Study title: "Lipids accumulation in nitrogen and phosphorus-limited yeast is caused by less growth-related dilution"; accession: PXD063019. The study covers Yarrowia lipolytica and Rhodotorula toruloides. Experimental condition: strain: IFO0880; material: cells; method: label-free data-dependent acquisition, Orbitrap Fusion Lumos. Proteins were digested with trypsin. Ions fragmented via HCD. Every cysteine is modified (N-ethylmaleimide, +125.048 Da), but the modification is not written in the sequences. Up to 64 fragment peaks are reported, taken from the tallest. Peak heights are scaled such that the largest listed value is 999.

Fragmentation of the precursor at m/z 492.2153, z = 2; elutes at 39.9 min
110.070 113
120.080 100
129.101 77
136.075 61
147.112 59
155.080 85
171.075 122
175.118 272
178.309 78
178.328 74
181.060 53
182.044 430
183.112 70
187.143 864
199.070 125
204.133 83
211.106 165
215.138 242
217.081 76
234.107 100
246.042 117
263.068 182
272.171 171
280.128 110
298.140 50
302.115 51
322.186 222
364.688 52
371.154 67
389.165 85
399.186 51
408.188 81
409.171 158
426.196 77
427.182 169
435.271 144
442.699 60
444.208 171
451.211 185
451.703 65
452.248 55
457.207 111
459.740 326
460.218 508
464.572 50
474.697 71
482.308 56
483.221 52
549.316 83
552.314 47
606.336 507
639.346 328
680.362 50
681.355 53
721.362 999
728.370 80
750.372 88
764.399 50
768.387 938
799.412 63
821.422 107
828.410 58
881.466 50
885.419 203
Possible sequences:
#1 DM[+15.9949]DGNLFR [99%]
Mods: oxidation on M2
Calculated monoisotopic mass: 982.4178 Da
Matched intensity: 31%
Bond coverage: 6 of 7
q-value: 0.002
Measured neutral mass: 982.416 Da
Stretches of unproven order: D1-M2
Fragment assignments: imm F 120.080, y1 175.118, b2-CH4SO 199.070, b2 263.068, y2 322.186, y7-NH3^2 426.196, y3 435.271, parent-CH4SO^2 460.218, y4 549.316, y5 606.336, y6 721.362